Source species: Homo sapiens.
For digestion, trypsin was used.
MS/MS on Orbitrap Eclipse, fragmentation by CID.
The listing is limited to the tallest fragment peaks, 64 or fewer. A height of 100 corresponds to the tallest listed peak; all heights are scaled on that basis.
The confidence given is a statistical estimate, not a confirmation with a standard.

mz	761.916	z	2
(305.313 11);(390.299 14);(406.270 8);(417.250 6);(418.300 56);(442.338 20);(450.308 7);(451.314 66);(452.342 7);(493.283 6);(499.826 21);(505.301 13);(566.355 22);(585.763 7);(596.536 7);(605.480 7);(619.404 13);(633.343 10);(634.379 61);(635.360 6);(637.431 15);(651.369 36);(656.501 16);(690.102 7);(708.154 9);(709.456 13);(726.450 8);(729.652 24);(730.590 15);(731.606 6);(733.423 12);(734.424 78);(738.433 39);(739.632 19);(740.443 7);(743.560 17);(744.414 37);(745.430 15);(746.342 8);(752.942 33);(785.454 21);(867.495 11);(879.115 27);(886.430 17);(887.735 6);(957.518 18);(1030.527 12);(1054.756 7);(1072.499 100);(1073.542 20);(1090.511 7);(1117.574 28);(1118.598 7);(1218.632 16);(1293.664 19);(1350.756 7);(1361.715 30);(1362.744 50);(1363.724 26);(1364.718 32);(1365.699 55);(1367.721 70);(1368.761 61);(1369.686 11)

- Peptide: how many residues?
  8 amino acid residues.

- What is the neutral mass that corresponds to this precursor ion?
  The m/z less the proton mass (1.00728), all multiplied by 2, is 1521.817 Da.

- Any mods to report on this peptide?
  Yes, it bears a TMTpro tag on the N-terminus and a TMTpro tag on K8.

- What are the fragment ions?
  {"451.314": "y1", "566.355": "y2", "738.433": "y4", "867.495": "y5", "1030.527": "y6", "1117.574": "y7", "406.270": "b1", "493.283": "b2", "886.430": "b5", "957.518": "b6", "1072.499": "b7"}

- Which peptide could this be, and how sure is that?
  [TMTpro]-TSYETADK[TMTpro] - 0.99